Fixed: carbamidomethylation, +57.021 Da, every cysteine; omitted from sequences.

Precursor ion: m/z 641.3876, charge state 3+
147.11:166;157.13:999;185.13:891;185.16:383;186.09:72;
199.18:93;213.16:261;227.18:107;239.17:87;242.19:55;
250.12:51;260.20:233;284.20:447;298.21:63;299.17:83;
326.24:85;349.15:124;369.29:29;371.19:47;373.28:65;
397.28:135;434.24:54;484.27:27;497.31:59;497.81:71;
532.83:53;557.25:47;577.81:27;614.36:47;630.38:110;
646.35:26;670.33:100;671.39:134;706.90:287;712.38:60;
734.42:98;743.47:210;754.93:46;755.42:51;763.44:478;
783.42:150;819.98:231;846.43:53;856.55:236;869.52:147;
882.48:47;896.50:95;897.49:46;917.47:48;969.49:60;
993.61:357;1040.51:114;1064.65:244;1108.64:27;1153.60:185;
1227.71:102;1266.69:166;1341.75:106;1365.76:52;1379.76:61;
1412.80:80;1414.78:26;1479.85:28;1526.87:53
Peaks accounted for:
147.11  y1
260.20  y2
373.28  y3
630.38  y5
743.47  y6
856.55  y7
993.61  y8
497.31  y8++
1064.65  y9
532.83  y9++
1227.71  y10
614.36  y10++
1341.75  y11
671.39  y11++
1412.80  y12
706.90  y12++
763.44  y13++
819.98  y14++
869.52  y15++
185.13  b2
284.20  b3
397.28  b4
242.19  y2-H2O
754.93  y13-NH3++
157.13  a2
369.29  a4
185.16  internal IV-CO
186.09  internal AN
199.18  internal IL-CO
213.16  internal IV
227.18  internal IL
298.21  internal ILA
299.17  internal LAN
326.24  internal IVI
349.15  internal ANY
371.19  internal LQE
484.27  internal LLQE
497.81  y8++ isotope
Call: AIVILANYAHLLQEILK
Match confidence: confident
Formula: C91H152N22O23 | Precursor mass error: +0.5 ppm | Cleavages seen: 14 of 16 | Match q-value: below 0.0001 | Protein match: Long-chain-fatty-acid--CoA ligase (fadD, Q6MM42) | Location: 124-140 | Order taken from the database: A1-I2, Q13-E14

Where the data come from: Recorded for this sample: organism: Bdellovibrio bacteriovorus; material: cells; extract: whole cell extract; method: Q Exactive, HCD, 120 min gradient. The peptides come from proteins digested with trypsin. The experiment used HCD for fragmentation.